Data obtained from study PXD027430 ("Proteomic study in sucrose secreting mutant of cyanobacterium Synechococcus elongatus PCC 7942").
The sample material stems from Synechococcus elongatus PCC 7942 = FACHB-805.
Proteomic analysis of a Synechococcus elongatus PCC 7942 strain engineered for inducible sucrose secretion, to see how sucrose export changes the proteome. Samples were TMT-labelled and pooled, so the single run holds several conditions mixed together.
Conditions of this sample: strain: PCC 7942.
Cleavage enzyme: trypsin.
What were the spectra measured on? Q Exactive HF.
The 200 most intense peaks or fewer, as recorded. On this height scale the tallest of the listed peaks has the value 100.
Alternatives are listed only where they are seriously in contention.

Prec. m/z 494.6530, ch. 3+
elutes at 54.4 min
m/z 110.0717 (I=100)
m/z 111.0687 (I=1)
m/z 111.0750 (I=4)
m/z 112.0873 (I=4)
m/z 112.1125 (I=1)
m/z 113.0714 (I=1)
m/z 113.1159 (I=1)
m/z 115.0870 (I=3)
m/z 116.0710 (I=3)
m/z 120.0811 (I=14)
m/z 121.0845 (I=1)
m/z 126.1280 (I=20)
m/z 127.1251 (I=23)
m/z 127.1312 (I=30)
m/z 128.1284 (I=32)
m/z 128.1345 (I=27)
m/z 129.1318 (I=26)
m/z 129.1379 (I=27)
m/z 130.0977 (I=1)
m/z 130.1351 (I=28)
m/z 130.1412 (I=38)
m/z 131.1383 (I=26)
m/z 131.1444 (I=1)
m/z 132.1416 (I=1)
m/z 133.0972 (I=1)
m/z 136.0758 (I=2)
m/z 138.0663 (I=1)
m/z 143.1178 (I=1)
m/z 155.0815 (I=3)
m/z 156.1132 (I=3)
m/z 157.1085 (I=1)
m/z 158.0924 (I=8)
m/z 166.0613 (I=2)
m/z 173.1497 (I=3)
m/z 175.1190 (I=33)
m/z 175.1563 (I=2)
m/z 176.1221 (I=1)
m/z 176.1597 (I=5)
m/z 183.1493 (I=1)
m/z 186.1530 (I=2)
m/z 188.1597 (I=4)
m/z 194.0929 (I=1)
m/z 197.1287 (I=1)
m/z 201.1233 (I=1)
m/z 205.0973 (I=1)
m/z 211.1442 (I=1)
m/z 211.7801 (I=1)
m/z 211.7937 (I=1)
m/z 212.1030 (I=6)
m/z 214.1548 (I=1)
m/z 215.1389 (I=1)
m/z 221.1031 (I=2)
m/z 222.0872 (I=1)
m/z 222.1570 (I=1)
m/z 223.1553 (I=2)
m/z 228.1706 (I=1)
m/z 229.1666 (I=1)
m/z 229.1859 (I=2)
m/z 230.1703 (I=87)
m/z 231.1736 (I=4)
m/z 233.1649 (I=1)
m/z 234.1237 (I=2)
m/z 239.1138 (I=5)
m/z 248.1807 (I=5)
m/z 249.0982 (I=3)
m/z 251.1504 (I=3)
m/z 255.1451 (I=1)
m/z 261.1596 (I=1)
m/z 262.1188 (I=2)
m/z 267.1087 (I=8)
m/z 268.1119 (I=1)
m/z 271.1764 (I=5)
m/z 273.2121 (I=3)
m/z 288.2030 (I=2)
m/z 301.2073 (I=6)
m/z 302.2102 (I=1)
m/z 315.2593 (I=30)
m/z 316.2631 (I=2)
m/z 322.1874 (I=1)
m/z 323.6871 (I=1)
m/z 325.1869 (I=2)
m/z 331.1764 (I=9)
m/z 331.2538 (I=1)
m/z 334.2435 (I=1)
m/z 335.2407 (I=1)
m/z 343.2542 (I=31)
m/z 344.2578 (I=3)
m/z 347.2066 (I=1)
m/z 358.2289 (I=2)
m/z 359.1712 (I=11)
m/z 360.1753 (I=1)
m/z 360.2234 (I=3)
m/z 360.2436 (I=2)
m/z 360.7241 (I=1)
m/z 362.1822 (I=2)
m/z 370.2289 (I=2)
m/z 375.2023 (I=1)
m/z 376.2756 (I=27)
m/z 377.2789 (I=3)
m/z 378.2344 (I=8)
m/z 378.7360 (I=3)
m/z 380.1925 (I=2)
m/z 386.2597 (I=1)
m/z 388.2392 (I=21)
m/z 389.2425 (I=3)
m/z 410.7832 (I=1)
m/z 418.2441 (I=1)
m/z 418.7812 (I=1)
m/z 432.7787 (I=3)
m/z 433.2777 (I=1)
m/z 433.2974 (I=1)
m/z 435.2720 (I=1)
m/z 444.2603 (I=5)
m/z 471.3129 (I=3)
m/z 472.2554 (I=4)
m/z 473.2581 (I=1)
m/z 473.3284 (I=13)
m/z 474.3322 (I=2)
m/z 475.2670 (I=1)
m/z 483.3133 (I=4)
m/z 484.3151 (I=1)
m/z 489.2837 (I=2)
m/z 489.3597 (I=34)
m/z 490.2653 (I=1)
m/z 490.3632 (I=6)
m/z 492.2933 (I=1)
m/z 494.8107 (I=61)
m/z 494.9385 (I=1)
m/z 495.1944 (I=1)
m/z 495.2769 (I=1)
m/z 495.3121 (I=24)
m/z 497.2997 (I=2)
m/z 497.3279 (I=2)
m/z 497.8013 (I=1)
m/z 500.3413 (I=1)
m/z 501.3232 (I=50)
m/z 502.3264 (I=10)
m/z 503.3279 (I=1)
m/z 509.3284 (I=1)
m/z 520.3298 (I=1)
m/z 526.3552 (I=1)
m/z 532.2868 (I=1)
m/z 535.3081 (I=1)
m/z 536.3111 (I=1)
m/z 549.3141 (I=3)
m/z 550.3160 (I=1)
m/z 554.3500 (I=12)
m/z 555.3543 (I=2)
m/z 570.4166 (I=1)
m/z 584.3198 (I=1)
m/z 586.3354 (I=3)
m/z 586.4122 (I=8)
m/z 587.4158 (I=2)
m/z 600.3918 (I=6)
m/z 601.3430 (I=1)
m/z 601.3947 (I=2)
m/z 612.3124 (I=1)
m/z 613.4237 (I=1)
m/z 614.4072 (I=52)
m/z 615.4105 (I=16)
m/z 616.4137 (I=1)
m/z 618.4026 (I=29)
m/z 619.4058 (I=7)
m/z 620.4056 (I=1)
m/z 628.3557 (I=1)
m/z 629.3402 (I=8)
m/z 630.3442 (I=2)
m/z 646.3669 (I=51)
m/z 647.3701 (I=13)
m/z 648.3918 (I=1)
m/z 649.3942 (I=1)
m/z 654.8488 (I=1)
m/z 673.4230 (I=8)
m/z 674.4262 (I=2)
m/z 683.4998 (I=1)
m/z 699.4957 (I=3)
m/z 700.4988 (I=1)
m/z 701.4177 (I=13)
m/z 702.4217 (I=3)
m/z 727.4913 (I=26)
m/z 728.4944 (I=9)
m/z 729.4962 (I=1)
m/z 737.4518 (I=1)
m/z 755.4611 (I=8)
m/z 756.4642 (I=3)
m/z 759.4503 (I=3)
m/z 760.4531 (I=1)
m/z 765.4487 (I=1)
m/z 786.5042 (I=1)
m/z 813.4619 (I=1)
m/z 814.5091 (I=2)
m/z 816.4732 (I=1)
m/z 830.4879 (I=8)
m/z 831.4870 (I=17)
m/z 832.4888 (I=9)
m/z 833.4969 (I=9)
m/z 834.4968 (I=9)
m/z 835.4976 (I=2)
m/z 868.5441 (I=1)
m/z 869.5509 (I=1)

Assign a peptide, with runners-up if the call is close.
(+229.16)-ASLLLHELK(+229.16) [firm, 99%]

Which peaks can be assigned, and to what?
110.0717 -> imm H | 111.0750 -> imm H isotope | 126.1280 -> reporter ion | 127.1251 -> reporter ion | 127.1312 -> reporter ion | 128.1284 -> reporter ion | 128.1345 -> reporter ion | 129.1318 -> reporter ion | 129.1379 -> reporter ion | 130.1351 -> reporter ion | 130.1412 -> reporter ion | 131.1383 -> reporter ion | 131.1444 -> reporter ion | 132.1416 -> reporter ion isotope | 201.1233 -> int SL | 223.1553 -> int LH-CO | 230.1703 -> intact tag | 231.1736 -> intact tag isotope | 239.1138 -> int HE-CO | 249.0982 -> int HE-H2O | 251.1504 -> int LH | 267.1087 -> int HE | 268.1119 -> int HE isotope | 273.2121 -> a1 | 301.2073 -> b1 | 302.2102 -> b1 isotope | 360.2436 -> a2 | 362.1822 -> int LHE-H2O | 370.2289 -> b2-H2O | 376.2756 -> y1 | 377.2789 -> y1 isotope | 378.2344 -> y4^2 | 378.7360 -> y4^2 isotope | 380.1925 -> int LHE | 388.2392 -> b2 | 389.2425 -> b2 isotope | 432.7787 -> b6^2 | 433.2777 -> b6^2 isotope | 473.3284 -> a3 | 474.3322 -> a3 isotope | 483.3133 -> b3-H2O | 484.3151 -> b3-H2O isotope | 489.3597 -> y2 | 490.3632 -> y2 isotope | 497.2997 -> b7^2 | 497.8013 -> b7^2 isotope | 501.3232 -> b3 | 502.3264 -> b3 isotope | 503.3279 -> b3 2nd isotope | 586.4122 -> a4 | 587.4158 -> a4 isotope | 600.3918 -> y3-H2O | 601.3947 -> y3-H2O isotope | 614.4072 -> b4 | 615.4105 -> b4 isotope | 616.4137 -> b4 2nd isotope | 618.4026 -> y3 | 619.4058 -> y3 isotope | 620.4056 -> y3 2nd isotope | 699.4957 -> a5 | 700.4988 -> a5 isotope | 727.4913 -> b5 | 728.4944 -> b5 isotope | 729.4962 -> b5 2nd isotope | 737.4518 -> y4-H2O | 755.4611 -> y4 | 756.4642 -> y4 isotope | 868.5441 -> y5 | 869.5509 -> y5 isotope
Probable second peptide in the scan: (+229.16)-IPGGFLR, 2+, precursor 494.81. Ions: 175.1190 -> y1 | 288.2030 -> y2 | 435.2720 -> y3 | 492.2933 -> y4 | 497.3279 -> b3 | 549.3141 -> y5 | 554.3500 -> b4 | 646.3669 -> y6 | 701.4177 -> b5